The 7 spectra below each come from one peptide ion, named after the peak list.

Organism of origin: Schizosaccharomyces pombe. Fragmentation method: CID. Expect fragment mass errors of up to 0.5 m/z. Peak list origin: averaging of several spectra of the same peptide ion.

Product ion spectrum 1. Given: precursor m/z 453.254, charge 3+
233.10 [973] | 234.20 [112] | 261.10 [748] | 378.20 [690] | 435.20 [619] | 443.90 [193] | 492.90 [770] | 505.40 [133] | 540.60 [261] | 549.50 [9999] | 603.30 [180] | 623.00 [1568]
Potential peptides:
#1 LFINDLHGTTVK [fairly confident]
Molecular formula: C62H100N16O18
From protein: Uncharacterized protein C8F11.08c (SPAC8F11.08c, Q9UT29)
Position in protein: 141-152
Fragment assignments: 233.10 -> a2, 261.10 -> b2, 378.20 -> y7^2, 492.90 -> y9^2, 549.50 -> y10^2, 603.30 -> b5, 623.00 -> y11^2

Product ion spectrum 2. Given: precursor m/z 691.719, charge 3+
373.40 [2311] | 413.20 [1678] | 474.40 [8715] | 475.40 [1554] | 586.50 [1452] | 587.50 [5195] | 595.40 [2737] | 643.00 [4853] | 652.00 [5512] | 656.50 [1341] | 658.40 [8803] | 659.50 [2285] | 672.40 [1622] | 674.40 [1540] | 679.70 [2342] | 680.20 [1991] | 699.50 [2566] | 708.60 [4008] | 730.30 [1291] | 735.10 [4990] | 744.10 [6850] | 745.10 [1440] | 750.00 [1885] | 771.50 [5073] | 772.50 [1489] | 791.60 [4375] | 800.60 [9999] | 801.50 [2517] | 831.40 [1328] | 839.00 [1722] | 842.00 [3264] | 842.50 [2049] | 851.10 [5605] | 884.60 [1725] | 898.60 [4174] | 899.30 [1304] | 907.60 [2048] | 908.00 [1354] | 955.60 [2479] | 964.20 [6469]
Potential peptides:
#1 SFNM[Oxidation]HVVAATDLLALTILK [confident]
Molecular formula: C94H157N23O27S
From protein: Putative glycine dehydrogenase (decarboxylating), mitochondrial (gcv2, Q09785)
Position in protein: 301-319
Fragment assignments: 373.40 -> y3, 474.40 -> y4, 475.40 -> y4 M+1, 586.50 -> y11^2 or b11-H2O^2, 587.50 -> y5, 595.40 -> b11^2, 652.00 -> b12^2, 658.40 -> y6, 659.50 -> y6 M+1, 699.50 -> b13-H2O^2, 708.60 -> b13^2, 735.10 -> b14-H2O^2, 744.10 -> b14^2, 771.50 -> y7, 772.50 -> y7 M+1, 800.60 -> b15^2, 831.40 -> b7, 851.10 -> b16^2, 884.60 -> y8, 907.60 -> b17^2, 964.20 -> b18^2

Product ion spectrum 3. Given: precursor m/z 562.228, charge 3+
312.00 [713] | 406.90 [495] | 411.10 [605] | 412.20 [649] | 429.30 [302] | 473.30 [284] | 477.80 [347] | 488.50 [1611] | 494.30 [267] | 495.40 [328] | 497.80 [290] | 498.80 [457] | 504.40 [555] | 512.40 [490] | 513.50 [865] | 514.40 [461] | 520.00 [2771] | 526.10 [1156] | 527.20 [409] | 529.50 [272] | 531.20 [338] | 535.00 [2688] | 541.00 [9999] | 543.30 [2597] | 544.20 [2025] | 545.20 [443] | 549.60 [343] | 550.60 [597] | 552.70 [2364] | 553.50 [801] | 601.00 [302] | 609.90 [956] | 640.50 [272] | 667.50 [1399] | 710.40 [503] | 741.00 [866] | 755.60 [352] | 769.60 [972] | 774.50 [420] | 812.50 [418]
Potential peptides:
#1 M[Oxidation]GM[Oxidation]DNEYGDQSLHR [confident]
Molecular formula: C66H101N21O27S2
From protein: cAMP-dependent protein kinase regulatory subunit (cgs1, P36600)
Position in protein: 392-405
Fragment assignments: 488.50 -> y8^2, 512.40 -> y4, 513.50 -> y13^3, 552.70 -> y9^2, 609.90 -> y10^2, 640.50 -> y5, 667.50 -> y11^2, 710.40 -> b6, 741.00 -> y12^2, 755.60 -> y6, 769.60 -> y13^2, 812.50 -> y7

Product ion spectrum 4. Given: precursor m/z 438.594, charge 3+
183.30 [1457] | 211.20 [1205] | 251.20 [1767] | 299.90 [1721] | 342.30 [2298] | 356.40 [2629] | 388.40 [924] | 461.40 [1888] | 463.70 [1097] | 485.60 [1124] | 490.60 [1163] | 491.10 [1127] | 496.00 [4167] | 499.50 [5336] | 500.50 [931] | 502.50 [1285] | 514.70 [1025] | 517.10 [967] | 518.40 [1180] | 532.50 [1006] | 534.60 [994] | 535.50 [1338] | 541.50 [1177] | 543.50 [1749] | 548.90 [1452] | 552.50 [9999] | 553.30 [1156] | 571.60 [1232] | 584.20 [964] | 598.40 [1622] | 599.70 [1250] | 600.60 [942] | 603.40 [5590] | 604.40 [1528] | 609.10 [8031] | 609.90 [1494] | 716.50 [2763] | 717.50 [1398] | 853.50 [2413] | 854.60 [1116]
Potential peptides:
#1 PLIHHLTNAVAK [confident]
Molecular formula: C60H100N18O15
From protein: Probable thiamine biosynthetic bifunctional enzyme (thi4, P40386)
Position in protein: 254-265
Fragment assignments: 211.20 -> b2, 299.90 -> b5^2, 356.40 -> b6^2, 388.40 -> y4, 461.40 -> b4, 496.00 -> y9^2, 499.50 -> b9^2, 543.50 -> y10-H2O^2, 548.90 -> b10^2, 552.50 -> y10^2, 598.40 -> b5, 603.40 -> y6, 604.40 -> y6 M+1, 609.10 -> y11^2, 716.50 -> y7, 717.50 -> y7 M+1, 853.50 -> y8, 854.60 -> y8 M+1

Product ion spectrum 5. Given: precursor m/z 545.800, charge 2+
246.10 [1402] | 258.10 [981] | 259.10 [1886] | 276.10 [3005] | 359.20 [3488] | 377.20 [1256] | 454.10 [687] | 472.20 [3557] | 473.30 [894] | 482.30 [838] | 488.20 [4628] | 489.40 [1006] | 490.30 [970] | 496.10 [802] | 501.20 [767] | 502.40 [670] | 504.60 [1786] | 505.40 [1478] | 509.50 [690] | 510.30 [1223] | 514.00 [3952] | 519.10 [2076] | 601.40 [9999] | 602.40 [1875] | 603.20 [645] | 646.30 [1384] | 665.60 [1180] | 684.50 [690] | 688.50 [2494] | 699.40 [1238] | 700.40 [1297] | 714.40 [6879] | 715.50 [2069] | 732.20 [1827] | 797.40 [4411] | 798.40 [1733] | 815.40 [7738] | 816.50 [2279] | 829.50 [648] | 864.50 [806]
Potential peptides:
#1 M[Oxidation]QTIIELAR [confident]
Molecular formula: C46H83N13O15S
From protein: Isoleucine--tRNA ligase, cytoplasmic (irs1, O13651)
Position in protein: 820-828
Fragment assignments: 246.10 -> y2, 258.10 -> b2-H2O, 259.10 -> b2-NH3, 276.10 -> b2, 359.20 -> y3, 377.20 -> b3, 472.20 -> y8^2 or b4-H2O, 488.20 -> y4, 489.40 -> y4 M+1, 601.40 -> y5, 602.40 -> y5 M+1, 714.40 -> y6, 715.50 -> y6 M+1, 732.20 -> b6, 815.40 -> y7, 816.50 -> y7 M+1

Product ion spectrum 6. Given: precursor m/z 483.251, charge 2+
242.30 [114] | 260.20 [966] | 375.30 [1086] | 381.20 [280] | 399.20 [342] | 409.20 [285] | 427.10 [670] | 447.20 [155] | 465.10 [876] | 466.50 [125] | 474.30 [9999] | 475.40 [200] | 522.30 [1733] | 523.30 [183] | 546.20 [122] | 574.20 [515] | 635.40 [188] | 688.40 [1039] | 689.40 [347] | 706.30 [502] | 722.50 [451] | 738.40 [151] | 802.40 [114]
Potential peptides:
#1 QDSLFDLK [confident]
Molecular formula: C43H68N10O15
From protein: Intermembrane lipid transfer protein vps1302 (vps1302, O42926)
Position in protein: 1041-1048
Fragment assignments: 260.20 -> y2, 375.30 -> y3, 427.10 -> b4-NH3, 474.30 -> prec-H2O^2, 522.30 -> y4, 523.30 -> y4 M+1, 574.20 -> b5-NH3, 688.40 -> b6-H2O, 706.30 -> b6, 722.50 -> y6, 802.40 -> b7-NH3

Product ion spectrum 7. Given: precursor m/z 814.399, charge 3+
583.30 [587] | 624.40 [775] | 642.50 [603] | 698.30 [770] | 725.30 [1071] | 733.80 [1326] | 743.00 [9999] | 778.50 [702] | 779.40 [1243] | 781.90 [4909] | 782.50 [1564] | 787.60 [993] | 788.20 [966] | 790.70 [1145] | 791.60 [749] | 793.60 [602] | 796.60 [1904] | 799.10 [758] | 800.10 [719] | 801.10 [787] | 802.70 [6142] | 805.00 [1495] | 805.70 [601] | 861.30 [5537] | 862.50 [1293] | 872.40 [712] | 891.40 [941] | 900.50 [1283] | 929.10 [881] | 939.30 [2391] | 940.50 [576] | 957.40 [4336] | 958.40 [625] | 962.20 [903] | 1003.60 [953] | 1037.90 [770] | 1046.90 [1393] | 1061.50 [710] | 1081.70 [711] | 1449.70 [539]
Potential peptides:
#1 LGTGSLIEDAPPTQSIYDFSSSR [fairly confident]
Molecular formula: C106H165N27O39
From protein: Nucleoporin nup40 (nup40, O13838)
Position in protein: 111-133
Fragment assignments: 583.30 -> y5, 624.40 -> b7-H2O, 642.50 -> b7, 698.30 -> y6, 725.30 -> b15-H2O^2, 743.00 -> y13^2, 778.50 -> y14^2, 781.90 -> b16-H2O^2, 790.70 -> b16^2, 861.30 -> y7, 872.40 -> b17^2, 891.40 -> y16-H2O^2, 900.50 -> y16^2, 939.30 -> b10-H2O, 957.40 -> b10 or y17^2, 1003.60 -> b19^2, 1037.90 -> b20-H2O^2, 1046.90 -> b20^2, 1061.50 -> y9, 1081.70 -> b21-H2O^2, 1449.70 -> b15-H2O